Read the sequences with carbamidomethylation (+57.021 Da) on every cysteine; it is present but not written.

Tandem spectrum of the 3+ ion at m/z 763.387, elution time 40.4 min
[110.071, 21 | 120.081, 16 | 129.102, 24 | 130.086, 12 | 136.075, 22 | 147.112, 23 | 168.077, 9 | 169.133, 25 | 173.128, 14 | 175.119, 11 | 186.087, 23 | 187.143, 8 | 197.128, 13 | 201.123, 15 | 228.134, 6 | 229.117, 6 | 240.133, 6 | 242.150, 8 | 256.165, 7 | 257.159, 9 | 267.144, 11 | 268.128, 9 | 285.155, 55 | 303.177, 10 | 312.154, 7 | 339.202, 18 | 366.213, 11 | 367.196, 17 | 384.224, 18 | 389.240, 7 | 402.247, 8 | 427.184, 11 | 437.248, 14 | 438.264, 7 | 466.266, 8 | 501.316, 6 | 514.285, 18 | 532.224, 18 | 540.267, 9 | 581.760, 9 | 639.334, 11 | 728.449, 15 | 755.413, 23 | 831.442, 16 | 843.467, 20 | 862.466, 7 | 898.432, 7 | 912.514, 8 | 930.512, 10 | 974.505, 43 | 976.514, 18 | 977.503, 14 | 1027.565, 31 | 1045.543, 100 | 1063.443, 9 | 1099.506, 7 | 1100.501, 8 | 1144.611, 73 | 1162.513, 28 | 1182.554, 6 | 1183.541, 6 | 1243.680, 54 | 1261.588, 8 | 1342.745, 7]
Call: VPTSTHGFYGDVPVDDIVIEK 0.90
PTMs: none
Formula: C104H158N24O34
Calculated monoisotopic mass: 2287.1372 Da
Bond coverage: 7 of 20
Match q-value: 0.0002
Precursor neutral mass: 2287.139 Da
Residues the ladder does not order: V1-P2, T3-D11, D15-V18, I19-E20
Ion assignments:
mz,ion
1027.565,y9
1162.513,b11
169.133,a2
129.102,y1-H2O
147.112,y1
136.075,imm. Y
110.071,imm. H
514.285,y9(2+)
367.196,b4-H2O
120.081,imm. F
831.442,y7
197.128,b2
130.086,y1-NH3
639.334,internal PVDDIV
427.184,internal PVDD
930.512,y8
540.267,internal PVDDI
581.760,b11(2+)
1261.588,b12
389.240,y3
312.154,internal DVP

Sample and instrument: Sample conditions: organism: human gut metagenome; material: feces (ex vivo cultured gut microbiota). Enzyme: trypsin. The mass spectrometer used was Orbitrap Exploris 480, with HCD as the fragmentation method.